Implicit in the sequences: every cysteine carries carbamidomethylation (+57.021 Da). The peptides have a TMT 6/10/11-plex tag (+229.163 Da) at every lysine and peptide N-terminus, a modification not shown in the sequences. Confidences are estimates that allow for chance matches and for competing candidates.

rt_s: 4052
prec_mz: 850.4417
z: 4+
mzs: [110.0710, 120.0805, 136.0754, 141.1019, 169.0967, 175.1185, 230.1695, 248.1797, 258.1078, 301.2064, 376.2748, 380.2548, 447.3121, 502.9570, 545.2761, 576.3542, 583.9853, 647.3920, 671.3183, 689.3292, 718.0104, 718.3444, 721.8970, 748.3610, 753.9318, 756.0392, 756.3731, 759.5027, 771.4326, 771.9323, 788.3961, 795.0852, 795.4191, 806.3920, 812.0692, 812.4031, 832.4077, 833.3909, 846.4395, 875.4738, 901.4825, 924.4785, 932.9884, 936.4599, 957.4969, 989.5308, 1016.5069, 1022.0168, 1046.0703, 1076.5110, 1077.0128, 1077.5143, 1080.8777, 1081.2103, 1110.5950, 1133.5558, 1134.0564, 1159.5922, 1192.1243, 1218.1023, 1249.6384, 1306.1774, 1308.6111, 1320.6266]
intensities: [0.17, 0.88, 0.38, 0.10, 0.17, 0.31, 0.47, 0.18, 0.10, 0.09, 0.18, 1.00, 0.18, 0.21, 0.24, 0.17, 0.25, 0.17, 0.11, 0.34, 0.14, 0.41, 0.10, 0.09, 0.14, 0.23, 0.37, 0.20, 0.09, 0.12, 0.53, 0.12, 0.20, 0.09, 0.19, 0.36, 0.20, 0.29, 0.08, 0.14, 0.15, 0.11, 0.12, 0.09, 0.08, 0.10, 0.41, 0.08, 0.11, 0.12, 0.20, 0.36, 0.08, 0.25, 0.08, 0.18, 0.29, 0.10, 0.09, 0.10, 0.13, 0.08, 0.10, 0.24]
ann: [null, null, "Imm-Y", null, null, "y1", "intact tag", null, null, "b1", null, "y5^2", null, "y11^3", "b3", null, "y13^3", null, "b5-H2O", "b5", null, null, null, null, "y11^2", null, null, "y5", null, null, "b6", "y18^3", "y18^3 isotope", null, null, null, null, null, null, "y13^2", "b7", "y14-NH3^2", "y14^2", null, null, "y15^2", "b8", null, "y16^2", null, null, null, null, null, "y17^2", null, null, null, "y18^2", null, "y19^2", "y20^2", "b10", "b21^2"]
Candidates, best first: {"AEDGSVIDYELIDQDARELYDAGVKR": 0.99}
Modified residues: only the fixed ones | Formula: C142[13C]8H238N36[15N]2O51 | Monoisotopic mass: 3397.7407 Da | Error: -0.9 ppm | Cleavages seen: 14 of 25 | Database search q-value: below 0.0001 | Protein match: Annexin A2 (Anxa2, P07356) | Position in protein: 180-205 | Residues whose order the peaks leave open: E2-D3, G4-S5, Q14-D15, A16-D21, A22-K25

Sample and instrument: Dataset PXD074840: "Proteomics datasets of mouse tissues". The sample originates from Mus musculus. Conditions of this sample: strain: C57BL/6N; sex: male and female mixed in TMT set. Cleaved with trypsin. For these measurements the instrument was Orbitrap Exploris 240 and fragmentation was done by HCD.